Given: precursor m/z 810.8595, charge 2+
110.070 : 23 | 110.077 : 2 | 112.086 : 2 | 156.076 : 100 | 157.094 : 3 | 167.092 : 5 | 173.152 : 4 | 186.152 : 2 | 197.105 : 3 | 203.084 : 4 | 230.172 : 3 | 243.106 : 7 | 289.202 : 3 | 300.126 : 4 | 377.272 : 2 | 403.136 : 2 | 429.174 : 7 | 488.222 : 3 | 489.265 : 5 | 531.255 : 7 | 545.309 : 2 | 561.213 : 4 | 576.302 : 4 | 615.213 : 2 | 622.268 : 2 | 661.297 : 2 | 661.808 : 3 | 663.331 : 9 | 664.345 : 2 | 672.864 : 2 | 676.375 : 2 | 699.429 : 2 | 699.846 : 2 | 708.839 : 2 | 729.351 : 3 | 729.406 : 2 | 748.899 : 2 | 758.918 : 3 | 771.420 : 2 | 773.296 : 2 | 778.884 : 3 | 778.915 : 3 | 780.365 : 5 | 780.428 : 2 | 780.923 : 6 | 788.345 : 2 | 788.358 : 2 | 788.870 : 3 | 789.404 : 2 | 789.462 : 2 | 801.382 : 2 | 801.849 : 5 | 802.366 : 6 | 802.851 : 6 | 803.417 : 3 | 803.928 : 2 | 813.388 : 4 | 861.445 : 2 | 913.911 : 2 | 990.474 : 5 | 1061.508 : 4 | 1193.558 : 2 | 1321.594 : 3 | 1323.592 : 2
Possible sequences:
1. (tmt)-VC(cam)SSPTEAMEGSH (0.99)
Mods: a TMT 6/10/11-plex tag on the N-terminus and carbamidomethylation on C2
Backbone bonds with an ion: 10 of 12
Observed mass: 1619.704 Da
Marked peaks: 110.070 [imm. H], 156.076 [y1], 203.084 [internal-AM], 243.106 [y2], 300.126 [y3], 429.174 [y4], 489.265 [b2], 576.302 [b3], 663.331 [b4], 801.849 [precursor-18(2+)], 802.366 [precursor-17(2+)], 861.445 [b6], 990.474 [b7], 1061.508 [b8], 1321.594 [b10]

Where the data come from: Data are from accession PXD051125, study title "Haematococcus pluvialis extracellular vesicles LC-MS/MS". Recorded for this sample: organism: Haematococcus pluvialis; material: extracellular vesicles from culture medium; treatment: high light (350 µmol/m2/s) and sodium acetate (45 mM) stress; extract: exosome protein extraction kit, tryptic peptides; method: TMT labelling, HPLC fractionation, LC-MS/MS. The peptides result from digestion with trypsin.